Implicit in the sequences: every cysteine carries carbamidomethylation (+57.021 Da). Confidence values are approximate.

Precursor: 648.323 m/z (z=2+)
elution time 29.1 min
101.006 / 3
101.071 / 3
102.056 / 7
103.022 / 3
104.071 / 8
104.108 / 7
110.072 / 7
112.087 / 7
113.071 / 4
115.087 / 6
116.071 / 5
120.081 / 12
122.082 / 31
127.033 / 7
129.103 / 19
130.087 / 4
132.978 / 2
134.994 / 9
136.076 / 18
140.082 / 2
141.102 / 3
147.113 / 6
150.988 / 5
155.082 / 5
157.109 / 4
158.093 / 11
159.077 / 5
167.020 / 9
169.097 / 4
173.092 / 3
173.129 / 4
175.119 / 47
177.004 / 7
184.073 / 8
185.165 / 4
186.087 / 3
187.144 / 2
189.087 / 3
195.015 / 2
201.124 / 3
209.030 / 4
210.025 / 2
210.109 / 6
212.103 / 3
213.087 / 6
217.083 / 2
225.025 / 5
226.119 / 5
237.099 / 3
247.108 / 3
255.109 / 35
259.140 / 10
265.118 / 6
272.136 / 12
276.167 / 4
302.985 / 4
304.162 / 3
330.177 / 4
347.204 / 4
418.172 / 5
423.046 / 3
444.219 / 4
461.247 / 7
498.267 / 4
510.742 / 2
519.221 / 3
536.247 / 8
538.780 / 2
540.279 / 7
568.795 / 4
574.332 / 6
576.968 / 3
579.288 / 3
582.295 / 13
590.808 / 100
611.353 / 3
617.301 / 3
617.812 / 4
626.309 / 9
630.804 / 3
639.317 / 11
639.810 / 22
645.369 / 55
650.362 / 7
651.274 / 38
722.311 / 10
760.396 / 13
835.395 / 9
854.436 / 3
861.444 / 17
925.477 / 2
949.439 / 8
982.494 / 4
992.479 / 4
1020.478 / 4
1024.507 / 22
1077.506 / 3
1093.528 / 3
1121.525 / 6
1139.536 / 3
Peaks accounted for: y1+ (175.119), y2+ (276.167), y3+ (347.204), y4+ (461.247), y5+ (574.332), y6+ (645.369), y7+ (760.396), y8+ (861.444), y9+ (1024.507), y10++ (590.808), b2+ (272.136), b4+ (536.247), b5+ (651.274), b6+ (722.311), b7+ (835.395), b8+ (949.439), b9+ (1020.478), b9++ (510.742), b10+ (1121.525), y1-H2O+ (157.109), y1-NH3+ (158.093), y2-NH3+ (259.140), y3-NH3+ (330.177), y4-NH3+ (444.219), y10-NH3++ (582.295), b2-NH3+ (255.109), b3-NH3+ (418.172), b4-NH3+ (519.221), a9+ (992.479), a10+ (1093.528), p-H2O++ (639.317), p-NH3++ (639.810), internal AT-H2O (155.082), internal AT (173.092), internal NA (186.087), internal TD-CO (189.087), internal TD (217.083), internal YT-H2O (247.108), internal YT (265.118), imm(R-NH3) (112.087), imm(Y) (136.076)
Proposed peptides:
* DRYTDALNATR (0.99)
Modifications: none; Monoisotopic mass: 1294.6266 Da; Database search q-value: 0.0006

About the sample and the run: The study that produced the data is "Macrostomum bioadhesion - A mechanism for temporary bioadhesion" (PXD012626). The sample comes from Macrostomum lignano. The study identifies the proteins behind temporary adhesion in the flatworm Macrostomum lignano. Adhesive footprints from intact and tail-amputated worms, deglycosylated tail tissue, and lectin PNA pull-downs with blocked-lectin controls were analysed by LC-MS/MS after digestion with different proteases. Experimental condition: strain: DV1. Proteolysis was carried out with trypsin. MS/MS on Q Exactive, fragmentation by HCD.